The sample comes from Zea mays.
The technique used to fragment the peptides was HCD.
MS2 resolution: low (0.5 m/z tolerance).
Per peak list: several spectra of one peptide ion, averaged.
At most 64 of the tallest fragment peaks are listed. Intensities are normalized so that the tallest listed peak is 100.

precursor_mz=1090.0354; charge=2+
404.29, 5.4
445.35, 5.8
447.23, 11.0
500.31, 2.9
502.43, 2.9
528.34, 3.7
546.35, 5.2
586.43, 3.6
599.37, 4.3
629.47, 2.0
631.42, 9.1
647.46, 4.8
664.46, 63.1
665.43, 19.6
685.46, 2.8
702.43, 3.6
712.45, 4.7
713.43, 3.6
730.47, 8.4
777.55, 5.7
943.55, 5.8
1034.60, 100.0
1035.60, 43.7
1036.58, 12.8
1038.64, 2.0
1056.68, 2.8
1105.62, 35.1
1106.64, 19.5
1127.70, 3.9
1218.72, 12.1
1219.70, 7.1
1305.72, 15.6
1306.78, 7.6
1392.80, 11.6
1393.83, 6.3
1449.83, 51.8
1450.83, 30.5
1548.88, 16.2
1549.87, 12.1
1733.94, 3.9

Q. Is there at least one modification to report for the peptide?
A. Yes, it bears carbamidomethylation on C4 and carbamidomethylation on C14.

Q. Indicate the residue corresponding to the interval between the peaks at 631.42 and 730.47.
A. That is a gap of 99.05, so it matches valine (V) (residue mass 99.07).

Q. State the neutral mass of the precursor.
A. The m/z less the proton mass (1.00728), all multiplied by 2, is 2178.056 Da.

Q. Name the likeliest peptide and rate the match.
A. AITC[+57.0215]GQVGSSLAPC[+57.0215]IPYATGR, probability 99%

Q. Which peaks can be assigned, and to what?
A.
1034.60: y9
664.46: y6
1449.83: y14
1035.60: y9 iso1
1105.62: y10
1450.83: y14 iso1
665.43: y6 iso1
1106.64: y10 iso1
1548.88: y15
1305.72: y12
1218.72: y11
1549.87: y15 iso1
1392.80: y13
631.42: b6
730.47: b7
1306.78: y12 iso1
1219.70: y11 iso1
1393.83: y13 iso1
943.55: b10-H2O
777.55: y7
404.29: y4
647.46: y6-NH3
712.45: b7-H2O
1733.94: y17
1127.70: b12-H2O
702.43: a7
1056.68: b11-H2O

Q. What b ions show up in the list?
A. b6 and b7.

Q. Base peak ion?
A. The signal at m/z 1034.60 is annotated y9: the last 9 residues (PCIPYATGR), charge 1+.